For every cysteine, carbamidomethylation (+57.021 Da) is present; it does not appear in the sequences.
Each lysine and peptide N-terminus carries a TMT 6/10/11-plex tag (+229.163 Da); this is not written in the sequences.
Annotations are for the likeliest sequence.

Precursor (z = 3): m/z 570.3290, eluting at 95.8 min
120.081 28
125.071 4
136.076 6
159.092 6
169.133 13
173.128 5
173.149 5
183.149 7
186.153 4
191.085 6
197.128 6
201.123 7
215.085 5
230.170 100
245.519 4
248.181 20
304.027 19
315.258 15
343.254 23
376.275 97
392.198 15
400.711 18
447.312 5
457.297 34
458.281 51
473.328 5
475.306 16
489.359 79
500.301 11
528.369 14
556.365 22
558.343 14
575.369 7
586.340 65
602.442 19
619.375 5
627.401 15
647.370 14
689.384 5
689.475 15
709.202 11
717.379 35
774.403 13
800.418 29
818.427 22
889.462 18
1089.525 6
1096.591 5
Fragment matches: y1 +K at 376.275 | y2 +L at 489.359 | y3 +L at 602.442 | y4 +S at 689.475 | b1 +L at 343.254 | b2 +D at 458.281 | b3 +Q at 586.340 | b4 +M at 717.379 | b5 +T at 818.427 | b6 +A at 889.462 | b5-H2O at 800.418 | b8-H2O at 1089.525 | a1 at 315.258 | a3 at 558.343 | a4 at 689.384 | internal SL-CO at 173.128 | internal SL at 201.123 | tag ion at 230.170
Top candidate: LDQMTAMSLLK (0.99)
Intensity explained: 64% | From protein: Carboxylesterase 1E (Ces1e, Q64176) | Taxon: Mus musculus | Precursor neutral mass: 1707.965 Da

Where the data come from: The specimen is from Mus musculus. Recorded for this sample: material: liver. Digestion protease: trypsin. Instrument = Q Exactive HF.